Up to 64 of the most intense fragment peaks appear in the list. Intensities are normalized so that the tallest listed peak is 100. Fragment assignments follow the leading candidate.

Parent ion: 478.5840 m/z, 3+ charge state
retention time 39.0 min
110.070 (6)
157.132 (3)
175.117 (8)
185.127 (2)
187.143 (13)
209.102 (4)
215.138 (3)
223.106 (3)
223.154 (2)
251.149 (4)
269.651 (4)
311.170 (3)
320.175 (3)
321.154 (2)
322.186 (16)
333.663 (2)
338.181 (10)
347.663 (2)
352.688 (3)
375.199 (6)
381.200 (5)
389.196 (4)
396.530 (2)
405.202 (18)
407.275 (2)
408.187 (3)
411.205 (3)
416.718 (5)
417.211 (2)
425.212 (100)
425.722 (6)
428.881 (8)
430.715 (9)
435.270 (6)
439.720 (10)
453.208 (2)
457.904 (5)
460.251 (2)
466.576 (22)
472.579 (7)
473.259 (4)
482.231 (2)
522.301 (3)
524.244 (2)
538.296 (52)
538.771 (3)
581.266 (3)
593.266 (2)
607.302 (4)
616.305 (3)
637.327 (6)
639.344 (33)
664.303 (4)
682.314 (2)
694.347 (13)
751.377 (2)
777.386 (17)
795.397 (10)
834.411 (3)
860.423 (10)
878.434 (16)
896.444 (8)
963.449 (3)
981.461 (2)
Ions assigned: y(3) at 425.212 | y(4) at 538.296 | y(5) at 639.344 | b(8)-H2O at 777.386 | b(9)-H2O at 878.434 | b(3) at 322.186 | internal-TI-CO at 187.143 | b(7) at 694.347 | y(2) at 338.181 | b(8) at 795.397 | b(9)-H2O++ at 439.720 | b(9) at 896.444 | y(1) at 175.117 | precursor-H2O+++ at 472.579 | b(4) at 435.270 | H immonium at 110.070 | b(6) at 637.327 | internal-HL at 251.149 | b(8)-H2O++ at 389.196 | internal-AH at 209.102 | y(4)++ at 269.651 | a(2) at 157.132 | b(5) at 522.301 | y(11)-H2O++ at 616.305 | y(3)-NH3 at 408.187 | internal-TI at 215.138 | y(5)-H2O++ at 311.170 | y(5)++ at 320.175 | y(2)-NH3 at 321.154 | b(2) at 185.127 | y(11)+++ at 417.211 | internal-HLSD at 453.208 | y(9)-H2O at 981.461 | internal-HL-CO at 223.154 | a(4) at 407.275
What it could be: {"IAHLSDGTTISYR": "confident"}
PTMs: none | Chemical formula: C62H100N18O21 | Monoisotopic mass: 1432.7310 Da | Precursor mass error: -0.6 ppm | Bond coverage: 11 of 12 | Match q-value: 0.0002 | Precursor neutral mass: 1432.730 Da | Order not shown by the fragments: I1-A2

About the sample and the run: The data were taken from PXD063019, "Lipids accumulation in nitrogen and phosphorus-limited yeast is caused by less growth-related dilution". Species in the dataset: Yarrowia lipolytica and Rhodotorula toruloides. Digestion enzyme: trypsin. The method of fragmentation was HCD.